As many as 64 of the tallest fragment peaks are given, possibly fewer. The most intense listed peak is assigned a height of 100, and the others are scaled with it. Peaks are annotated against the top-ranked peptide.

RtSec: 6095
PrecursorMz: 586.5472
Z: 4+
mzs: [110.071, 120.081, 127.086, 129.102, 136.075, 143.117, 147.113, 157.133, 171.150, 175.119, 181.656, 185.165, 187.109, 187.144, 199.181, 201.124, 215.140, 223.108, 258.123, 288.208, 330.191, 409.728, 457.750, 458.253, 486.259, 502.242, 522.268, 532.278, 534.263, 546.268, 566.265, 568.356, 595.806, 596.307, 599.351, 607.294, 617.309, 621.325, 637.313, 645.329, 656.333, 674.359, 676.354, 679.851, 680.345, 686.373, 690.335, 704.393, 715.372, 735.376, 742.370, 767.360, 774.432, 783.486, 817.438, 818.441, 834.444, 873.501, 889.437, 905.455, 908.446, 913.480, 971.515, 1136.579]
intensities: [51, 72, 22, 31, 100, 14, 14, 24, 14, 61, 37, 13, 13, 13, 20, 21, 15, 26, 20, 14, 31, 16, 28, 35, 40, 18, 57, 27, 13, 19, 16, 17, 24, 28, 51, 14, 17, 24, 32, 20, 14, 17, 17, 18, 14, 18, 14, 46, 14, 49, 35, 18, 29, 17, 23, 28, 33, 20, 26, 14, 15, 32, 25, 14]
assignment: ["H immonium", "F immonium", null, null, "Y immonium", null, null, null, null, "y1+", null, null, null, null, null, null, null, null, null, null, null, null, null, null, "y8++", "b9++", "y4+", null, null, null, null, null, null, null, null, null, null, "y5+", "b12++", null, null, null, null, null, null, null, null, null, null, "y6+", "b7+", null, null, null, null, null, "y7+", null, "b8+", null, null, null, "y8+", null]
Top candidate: (pyro)-QLVSHGHFNVNGVHVNVPSYR
Estimated confidence: 99%
Formula: C105H155N33O29; Theoretical neutral mass: 2342.1668 Da; Precursor mass error: -3.0 ppm; Share of listed intensity explained: 37%; Cleavages seen: 10 of 20; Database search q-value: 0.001; From protein: Small ribosomal subunit protein uS4 (rpsD, P9WH35); Protein's organism: Mycobacterium tuberculosis; Order not fixed by the main ion series: Q1-H7, V10-G12, P18-Y20

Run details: The sample derives from Mycobacterium tuberculosis H37Rv. Digested with trypsin. MS/MS acquired on Orbitrap Eclipse.